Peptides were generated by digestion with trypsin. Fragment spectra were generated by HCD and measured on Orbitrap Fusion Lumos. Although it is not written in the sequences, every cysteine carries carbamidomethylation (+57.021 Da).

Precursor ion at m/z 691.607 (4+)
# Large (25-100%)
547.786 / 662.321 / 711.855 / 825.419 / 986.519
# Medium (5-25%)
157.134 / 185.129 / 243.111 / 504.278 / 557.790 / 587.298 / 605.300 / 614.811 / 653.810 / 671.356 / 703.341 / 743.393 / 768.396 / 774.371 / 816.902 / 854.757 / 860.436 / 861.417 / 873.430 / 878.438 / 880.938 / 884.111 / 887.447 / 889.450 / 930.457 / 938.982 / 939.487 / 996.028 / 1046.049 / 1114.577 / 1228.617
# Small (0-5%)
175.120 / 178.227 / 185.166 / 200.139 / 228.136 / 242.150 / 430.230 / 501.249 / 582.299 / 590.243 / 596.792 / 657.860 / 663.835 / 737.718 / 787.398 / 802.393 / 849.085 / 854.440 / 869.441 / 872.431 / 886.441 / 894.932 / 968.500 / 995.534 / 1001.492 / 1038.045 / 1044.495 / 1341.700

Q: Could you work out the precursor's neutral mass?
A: 2762.399 Da, where the mass equals 4 times (m/z − 1.00728).

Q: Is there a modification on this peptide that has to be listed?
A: Yes, it carries deamidation on N15.

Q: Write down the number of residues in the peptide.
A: 24 residues.

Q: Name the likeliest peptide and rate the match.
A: LAGYMHTLVQNLVNN[Deamidated]GYVRDETVR
Certainty: 98%

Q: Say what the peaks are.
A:
711.855  y12++
662.321  y11++
547.786  y9++
825.419  y14++
986.519  b9
860.436  y22+++
768.396  y13++
605.300  y10++
157.134  a2
884.111  y23+++
614.811  b11++
889.450  y15++
1228.617  b11
185.129  b2
887.447  b8
1114.577  b10
880.938  y15-NH3++
653.810  y11-NH3++
703.341  y12-NH3++
1046.049  y18++
671.356  b12++
939.487  y16++ M+1
557.790  b10++
774.371  b7
996.028  y17++ M+1
504.278  y4
743.393  y19+++
938.982  y16++
243.111  int QN
816.902  y14-NH3++
175.120  y1
968.500  b9-H2O
995.534  y17++
869.441  b8-H2O
1341.700  b12
228.136  int VQ
200.139  int VQ-CO
596.792  y10-NH3++
242.150  b3

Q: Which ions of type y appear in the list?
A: y1, y4, y9, y10, y11, y12, y13, y14, y15, y16, y17, y18, y19, y22 and y23.

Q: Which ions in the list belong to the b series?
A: b2, b3, b7, b8, b9, b10, b11 and b12.

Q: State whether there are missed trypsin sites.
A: The chain stayed uncut after R19, which makes 1.